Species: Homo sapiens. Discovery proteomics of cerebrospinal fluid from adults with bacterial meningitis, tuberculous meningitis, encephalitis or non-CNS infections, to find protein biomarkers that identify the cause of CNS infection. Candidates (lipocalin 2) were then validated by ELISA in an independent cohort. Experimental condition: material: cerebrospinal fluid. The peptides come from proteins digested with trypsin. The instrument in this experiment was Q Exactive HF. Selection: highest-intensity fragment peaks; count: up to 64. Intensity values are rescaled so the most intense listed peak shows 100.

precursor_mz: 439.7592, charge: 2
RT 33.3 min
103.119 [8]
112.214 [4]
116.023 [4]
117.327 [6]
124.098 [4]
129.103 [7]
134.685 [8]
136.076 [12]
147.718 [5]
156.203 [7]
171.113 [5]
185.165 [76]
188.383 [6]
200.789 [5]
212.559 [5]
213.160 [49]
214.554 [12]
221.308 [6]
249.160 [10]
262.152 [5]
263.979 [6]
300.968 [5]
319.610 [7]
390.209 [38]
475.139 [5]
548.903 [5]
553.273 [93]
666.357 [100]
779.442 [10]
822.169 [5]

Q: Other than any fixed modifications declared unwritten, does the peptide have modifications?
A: None to report.

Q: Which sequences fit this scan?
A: VILYNRT
Confidence: very strong

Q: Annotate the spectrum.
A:
666.357: y5
553.273: y4
185.165: a2
213.160: b2
390.209: y3
136.076: immonium Y
779.442: y6

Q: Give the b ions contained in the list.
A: b2.

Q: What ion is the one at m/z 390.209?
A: That peak, m/z 390.209, is y3: the last 3 residues (NRT), charge 1+.